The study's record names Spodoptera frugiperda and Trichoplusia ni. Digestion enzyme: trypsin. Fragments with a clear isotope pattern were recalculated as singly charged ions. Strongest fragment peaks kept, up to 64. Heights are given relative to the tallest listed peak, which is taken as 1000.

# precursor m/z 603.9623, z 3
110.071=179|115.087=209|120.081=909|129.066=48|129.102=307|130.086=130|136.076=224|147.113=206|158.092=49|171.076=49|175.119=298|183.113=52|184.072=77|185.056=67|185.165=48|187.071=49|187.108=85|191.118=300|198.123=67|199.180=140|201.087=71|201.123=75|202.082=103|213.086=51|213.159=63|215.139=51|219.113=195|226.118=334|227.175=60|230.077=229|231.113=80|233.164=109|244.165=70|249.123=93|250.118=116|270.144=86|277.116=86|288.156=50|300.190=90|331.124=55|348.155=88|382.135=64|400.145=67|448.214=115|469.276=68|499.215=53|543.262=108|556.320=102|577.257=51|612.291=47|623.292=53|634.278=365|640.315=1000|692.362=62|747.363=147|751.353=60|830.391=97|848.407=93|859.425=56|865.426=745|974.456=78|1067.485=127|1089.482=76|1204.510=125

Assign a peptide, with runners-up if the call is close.
NDTSVLISDPQPSGSHR [0.99]

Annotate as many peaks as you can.
mz,ion
640.315,y6
865.426,y8
175.119,y1
230.077,b2
110.071,immonium H
1067.485,y10
543.262,y5
202.082,a2
300.190,internal-SVL
270.144,internal-TSV-H2O
400.145,b4-H2O
751.353,y7-NH3
331.124,b3
499.215,b5-H2O
623.292,y6-NH3
288.156,internal-TSV
158.092,y1-NH3